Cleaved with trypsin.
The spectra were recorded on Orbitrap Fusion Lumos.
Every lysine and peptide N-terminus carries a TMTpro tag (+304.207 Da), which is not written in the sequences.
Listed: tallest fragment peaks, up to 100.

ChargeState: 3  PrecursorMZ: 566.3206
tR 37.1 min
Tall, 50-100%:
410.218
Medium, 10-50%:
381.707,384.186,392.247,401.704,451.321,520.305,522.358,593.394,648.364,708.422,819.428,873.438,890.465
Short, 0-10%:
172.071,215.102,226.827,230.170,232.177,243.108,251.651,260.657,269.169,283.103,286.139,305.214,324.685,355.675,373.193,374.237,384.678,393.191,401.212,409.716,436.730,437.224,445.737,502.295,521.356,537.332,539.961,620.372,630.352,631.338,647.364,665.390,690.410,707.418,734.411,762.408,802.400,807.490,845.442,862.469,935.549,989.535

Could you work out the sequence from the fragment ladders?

Precursor neutral mass is 1695.940 Da (m/z 566.3206, charge state 3+).

y ions in order from the C-terminus, measured from water plus a proton (19.018):
y1 451.321: +432.303 = K(+304.21)
y2 522.358: +71.037 = A
y3 593.394: +71.036 = A
y4 708.422: +115.028 = D
y5 807.490: +99.068 = V
y? 935.549: +128.059 = a gap (could be Q, or A + G, in either order)
From the last y ion up to MH+: 761.40 = a stretch that the mass alone does not identify

Reading the b ions from the N-terminus, with a proton (1.007) as the start:
b1 392.247: +391.240 = S with the terminal +304.21
b2 520.305: +128.058 = Q
b3 648.364: +128.059 = Q
b4 762.408: +114.044 = N
b5 819.428: +57.020 = G
b6 890.465: +71.037 = A
b7 989.535: +99.070 = V

SQQNGAVDAAK, calculated mass 1695.940 Da, is the peptide that was matched.

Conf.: near certain
Fragment ions:
* 172.071 = int NG
* 215.102 = int VD
* 243.108 = int QN
* 286.139 = int AVD
* 305.214 = tag ion
* 392.247 = b1
* 451.321 = y1
* 502.295 = b2-H2O
* 520.305 = b2
* 522.358 = y2
* 593.394 = y3
* 620.372 = a3
* 630.352 = b3-H2O
* 631.338 = b3-NH3
* 648.364 = b3
* 690.410 = y4-H2O
* 708.422 = y4
* 734.411 = a4
* 762.408 = b4
* 802.400 = b5-NH3
* 807.490 = y5
* 819.428 = b5
* 862.469 = a6
* 873.438 = b6-NH3
* 890.465 = b6
* 935.549 = y7
* 989.535 = b7